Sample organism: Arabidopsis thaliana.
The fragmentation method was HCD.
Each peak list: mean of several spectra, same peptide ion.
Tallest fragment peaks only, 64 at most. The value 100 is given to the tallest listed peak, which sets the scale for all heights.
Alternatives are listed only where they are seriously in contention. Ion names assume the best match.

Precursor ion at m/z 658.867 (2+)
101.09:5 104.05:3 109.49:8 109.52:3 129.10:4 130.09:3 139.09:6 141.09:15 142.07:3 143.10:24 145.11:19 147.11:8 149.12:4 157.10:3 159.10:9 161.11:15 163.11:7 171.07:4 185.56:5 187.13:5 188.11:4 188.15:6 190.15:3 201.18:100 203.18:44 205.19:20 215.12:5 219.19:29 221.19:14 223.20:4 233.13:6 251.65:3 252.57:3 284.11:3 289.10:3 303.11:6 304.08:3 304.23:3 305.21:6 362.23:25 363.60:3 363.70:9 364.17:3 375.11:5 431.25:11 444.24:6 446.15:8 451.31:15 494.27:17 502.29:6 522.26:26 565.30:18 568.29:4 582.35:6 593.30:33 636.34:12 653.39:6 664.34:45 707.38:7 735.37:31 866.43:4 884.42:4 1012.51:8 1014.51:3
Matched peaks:
y1: 451.31
y2: 582.35
y3: 653.39
b1: 362.23
b2: 522.26
b3: 593.30
b4: 664.34
b5: 735.37
a2: 494.27
a3: 565.30
a4: 636.34
a5: 707.38
internal C[+57.0215]AA: 303.11
imm M: 104.05
intact tag: 305.21
First choice: [+304.2054]-GC[+57.0215]AAAMK[+304.2054] [0.99]
Formula: C41[13C]14H97N15[15N]2O15S2
Calculated monoisotopic mass: 1315.7202 Da
Backbone bonds with an ion: 6 of 6
Order taken from the database: none